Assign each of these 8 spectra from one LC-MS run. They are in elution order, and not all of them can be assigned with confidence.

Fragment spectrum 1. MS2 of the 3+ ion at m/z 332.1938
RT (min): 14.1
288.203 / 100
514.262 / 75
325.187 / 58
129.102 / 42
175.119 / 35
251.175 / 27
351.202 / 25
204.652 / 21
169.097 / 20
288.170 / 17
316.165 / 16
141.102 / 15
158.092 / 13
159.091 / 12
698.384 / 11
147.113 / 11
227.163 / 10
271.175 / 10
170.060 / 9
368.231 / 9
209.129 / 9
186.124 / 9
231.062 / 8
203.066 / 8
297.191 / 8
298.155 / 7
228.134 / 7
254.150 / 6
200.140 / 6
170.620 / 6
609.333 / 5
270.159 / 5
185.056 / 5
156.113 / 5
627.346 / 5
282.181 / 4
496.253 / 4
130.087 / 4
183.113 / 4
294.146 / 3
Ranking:
- AKPALED(-18.01)LR (confidence 65%)
- AKPALE(-18.01)DLR (confidence 25%)
The fragments leave the site open.
Ion assignments (best match): 288.203: y2; 514.262: y4; 175.119: y1; 351.202: b4-17; 169.097: internal PA; 141.102: internal PA-28; 158.092: y1-17; 698.384: y6; 271.175: y2-17; 368.231: b4; 297.191: b3; 200.140: b2; 609.333: y5-18; 627.346: y5; 282.181: internal PAL; 496.253: y4-18; 183.113: b2-17

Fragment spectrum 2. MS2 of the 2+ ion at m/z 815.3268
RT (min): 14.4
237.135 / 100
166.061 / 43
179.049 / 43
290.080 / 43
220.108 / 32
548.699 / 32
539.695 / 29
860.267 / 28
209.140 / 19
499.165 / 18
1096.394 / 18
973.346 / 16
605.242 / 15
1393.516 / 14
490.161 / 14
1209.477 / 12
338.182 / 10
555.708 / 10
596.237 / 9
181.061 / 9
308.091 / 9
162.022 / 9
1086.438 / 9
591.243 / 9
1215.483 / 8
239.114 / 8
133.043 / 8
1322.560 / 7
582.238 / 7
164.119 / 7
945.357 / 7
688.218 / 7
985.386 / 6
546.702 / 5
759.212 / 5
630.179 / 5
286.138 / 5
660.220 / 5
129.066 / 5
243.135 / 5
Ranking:
- VHTEC(+57.02)C(+57.02)HGDLLEC(+57.02) (confidence 99%)
Monoisotopic mass: 1628.6381 Da
Mass error: +0.6 ppm
Residues the ladder does not order: V1-H2, E4-D9
Ion assignments: 237.135: b2; 179.049: y1; 290.080: y2-18; 548.699: b9^2; 539.695: b9-18^2; 209.140: a2; 1096.394: b9; 605.242: b10^2; 1393.516: y11; 1209.477: b10; 338.182: b3; 596.237: b10-18^2; 308.091: y2; 239.114: internal HT; 133.043: imm(C(cam)); 1322.560: b11; 985.386: y8-18; 286.138: internal GDL; 243.135: internal LE

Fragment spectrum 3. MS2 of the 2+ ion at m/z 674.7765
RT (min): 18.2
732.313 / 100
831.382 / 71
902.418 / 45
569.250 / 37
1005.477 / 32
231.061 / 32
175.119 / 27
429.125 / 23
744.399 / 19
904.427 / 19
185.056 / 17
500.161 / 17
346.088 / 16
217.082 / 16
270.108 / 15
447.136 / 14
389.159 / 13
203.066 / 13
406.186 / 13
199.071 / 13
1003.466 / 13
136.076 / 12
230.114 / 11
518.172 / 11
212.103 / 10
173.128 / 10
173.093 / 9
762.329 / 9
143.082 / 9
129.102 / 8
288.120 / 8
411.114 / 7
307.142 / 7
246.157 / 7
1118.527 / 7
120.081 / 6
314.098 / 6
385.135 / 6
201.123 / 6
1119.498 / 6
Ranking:
- (+27.99)-SDDTAVYYC(+57.02)AR (confidence 75%)
- S(+27.99)DDTAVYYC(+57.02)AR (confidence 10%)
The fragments leave the site open.
Ion assignments (best match): 732.313: y5; 831.382: y6; 902.418: y7; 569.250: y4; 231.061: b2; 175.119: y1; 429.125: b4-18; 500.161: b5-18; 346.088: b3; 217.082: internal DT; 270.108: internal DTA-18; 447.136: b4; 389.159: y3-17; 203.066: a2; 406.186: y3; 199.071: internal DT-18; 1003.466: y8; 136.076: imm(Y); 518.172: b5; 173.093: internal TA; 288.120: internal DTA; 246.157: y2

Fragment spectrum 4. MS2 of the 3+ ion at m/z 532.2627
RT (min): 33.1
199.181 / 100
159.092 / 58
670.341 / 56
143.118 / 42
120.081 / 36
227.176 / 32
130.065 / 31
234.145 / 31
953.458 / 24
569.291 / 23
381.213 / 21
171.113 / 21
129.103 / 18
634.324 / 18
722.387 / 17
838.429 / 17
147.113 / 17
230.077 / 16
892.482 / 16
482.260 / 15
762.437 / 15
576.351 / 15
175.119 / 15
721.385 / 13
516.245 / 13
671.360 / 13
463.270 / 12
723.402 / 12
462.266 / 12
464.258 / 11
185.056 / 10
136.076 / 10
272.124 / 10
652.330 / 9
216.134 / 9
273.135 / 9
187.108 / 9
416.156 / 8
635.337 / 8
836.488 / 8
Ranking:
- LLDNWDS(-18.01)VTSTFSK (confidence 65%)
- LLDNWD(-18.01)SVTSTFSK (confidence 15%)
- anything else (confidence 20%)
The fragments leave the site open.
Ion assignments (best match): 199.181: a2; 159.092: imm(W); 670.341: y6; 120.081: imm(F); 227.176: b2; 234.145: y2; 953.458: y9; 569.291: y5; 381.213: y3; 129.103: y1-18; 838.429: y8; 147.113: y1; 230.077: internal DN; 482.260: y4; 185.056: internal DS(-18.01); 652.330: y6-18; 216.134: y2-18; 416.156: internal DNW

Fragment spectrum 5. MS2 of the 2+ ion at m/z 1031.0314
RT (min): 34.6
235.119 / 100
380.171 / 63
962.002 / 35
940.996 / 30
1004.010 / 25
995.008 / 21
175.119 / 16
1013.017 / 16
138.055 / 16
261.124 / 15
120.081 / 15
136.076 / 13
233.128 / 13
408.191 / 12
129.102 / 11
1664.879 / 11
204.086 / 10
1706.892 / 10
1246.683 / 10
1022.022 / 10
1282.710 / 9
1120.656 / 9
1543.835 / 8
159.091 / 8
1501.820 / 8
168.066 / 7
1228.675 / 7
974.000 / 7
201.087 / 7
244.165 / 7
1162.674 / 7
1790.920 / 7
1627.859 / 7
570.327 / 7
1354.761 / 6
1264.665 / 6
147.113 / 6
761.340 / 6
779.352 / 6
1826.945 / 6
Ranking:
- HPYFYAPELLFFAK(+162.05)R (confidence 35%)
- anything else (confidence 65%)
Ion assignments: 235.119: b2; 380.171: b3-18; 175.119: y1; 261.124: internal PY; 120.081: imm(F); 136.076: imm(Y); 233.128: internal PY-28; 408.191: internal PYF; 1022.022: precursor-18^2; 1282.710: y9; 761.340: b6-18; 779.352: b6; 1826.945: y13

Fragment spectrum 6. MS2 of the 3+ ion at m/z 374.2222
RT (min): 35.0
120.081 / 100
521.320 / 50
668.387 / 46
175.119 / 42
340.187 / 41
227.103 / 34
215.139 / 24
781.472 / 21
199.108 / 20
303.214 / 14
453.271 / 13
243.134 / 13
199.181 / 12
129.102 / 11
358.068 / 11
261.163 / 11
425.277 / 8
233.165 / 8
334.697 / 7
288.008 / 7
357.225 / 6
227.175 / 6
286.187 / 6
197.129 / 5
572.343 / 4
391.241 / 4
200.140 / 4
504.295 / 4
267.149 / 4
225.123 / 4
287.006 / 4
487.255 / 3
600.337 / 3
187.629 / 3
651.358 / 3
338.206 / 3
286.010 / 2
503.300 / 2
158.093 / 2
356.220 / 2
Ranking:
- PELLFFAKR (confidence 99%)
Monoisotopic mass: 1119.6441 Da
Mass error: +0.6 ppm
Residues the ladder does not order: P1-E2
Ion assignments: 120.081: imm(F); 521.320: y4; 668.387: y5; 175.119: y1; 340.187: b3; 227.103: b2; 215.139: internal EL-28; 781.472: y6; 199.108: a2; 303.214: y2; 453.271: b4; 243.134: internal EL; 199.181: internal LL-28; 261.163: y4^2; 425.277: a4; 334.697: y5^2; 357.225: y3-17; 227.175: internal LL; 286.187: y2-17; 572.343: a5; 391.241: y6^2; 200.140: internal AK; 504.295: y4-17; 225.123: internal EL-18; 600.337: b5; 187.629: y3^2; 651.358: y5-17; 338.206: internal ELL-18; 503.300: y8-18^2; 158.093: y1-17; 356.220: internal ELL

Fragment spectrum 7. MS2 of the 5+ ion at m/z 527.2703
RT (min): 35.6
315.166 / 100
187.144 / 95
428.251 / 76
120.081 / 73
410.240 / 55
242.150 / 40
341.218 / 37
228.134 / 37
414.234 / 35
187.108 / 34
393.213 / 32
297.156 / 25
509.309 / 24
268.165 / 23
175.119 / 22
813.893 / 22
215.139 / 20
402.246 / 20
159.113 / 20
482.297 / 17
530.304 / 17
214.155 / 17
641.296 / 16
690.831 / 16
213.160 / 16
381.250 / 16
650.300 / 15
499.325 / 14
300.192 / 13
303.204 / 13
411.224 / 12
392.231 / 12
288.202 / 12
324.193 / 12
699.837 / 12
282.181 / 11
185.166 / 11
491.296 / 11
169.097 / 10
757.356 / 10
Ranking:
- TILDDLRAEDHFSVIDFNQNIR isolated at M+1 (confidence 90%)
Monoisotopic mass: 2630.3089 Da
Residues the ladder does not order: T1-I2, L3-R7, A8-N18
Ion assignments: 187.144: a2; 120.081: imm(F); 414.234: b7^2; 175.119: y1; 215.139: b2; 402.246: y3; 530.304: y4; 300.192: internal SVI; 288.202: y2; 282.181: internal SVI-18

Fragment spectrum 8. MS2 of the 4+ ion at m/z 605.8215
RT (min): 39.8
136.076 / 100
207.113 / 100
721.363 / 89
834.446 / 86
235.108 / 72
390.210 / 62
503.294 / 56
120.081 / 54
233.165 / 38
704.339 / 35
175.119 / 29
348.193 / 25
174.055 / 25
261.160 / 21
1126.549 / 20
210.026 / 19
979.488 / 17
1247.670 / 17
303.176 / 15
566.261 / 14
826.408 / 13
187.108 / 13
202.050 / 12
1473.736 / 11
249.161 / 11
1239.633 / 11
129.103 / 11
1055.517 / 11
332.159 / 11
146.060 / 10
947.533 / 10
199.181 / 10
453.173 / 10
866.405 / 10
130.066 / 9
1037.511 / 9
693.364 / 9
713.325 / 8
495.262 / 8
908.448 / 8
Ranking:
- AYIFIDEAHITQALIW(+31.99)LSQR (confidence 90%)
Monoisotopic mass: 2419.2536 Da
Mass error: +1.4 ppm
Residues the ladder does not order: A1-Y2, I5-I10, T11-A13
Ion assignments: 136.076: imm(Y); 207.113: a2; 721.363: y5; 834.446: y6; 235.108: b2; 390.210: y3; 503.294: y4; 120.081: imm(F); 233.165: internal IF-28; 704.339: y5-17; 175.119: y1; 348.193: b3; 261.160: internal IF; 1247.670: y10; 303.176: y2; 1473.736: b13; 332.159: internal IW(+31.99); 947.533: y7; 453.173: internal DEAH; 495.262: b4

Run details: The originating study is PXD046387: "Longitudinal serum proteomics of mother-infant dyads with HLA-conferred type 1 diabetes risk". organism=Homo sapiens. Serum proteomes were profiled longitudinally in mother-infant dyads with HLA-conferred type 1 diabetes susceptibility, where infants were weaned to extensively hydrolyzed or regular infant formula. Maternal samples were taken in pregnancy, at delivery and postpartum, and infant samples from cord blood onward, to study feeding effects, dyad correlations and perinatal and age-related changes. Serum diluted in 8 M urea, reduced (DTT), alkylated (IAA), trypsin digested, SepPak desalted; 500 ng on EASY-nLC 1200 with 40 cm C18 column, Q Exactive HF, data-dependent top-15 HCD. Experimental condition: material: cord blood serum; clinical group: HLA-conferred type 1 diabetes risk; time: birth. Proteins were proteolysed with trypsin. Data were collected with HCD fragmentation on Q Exactive HF.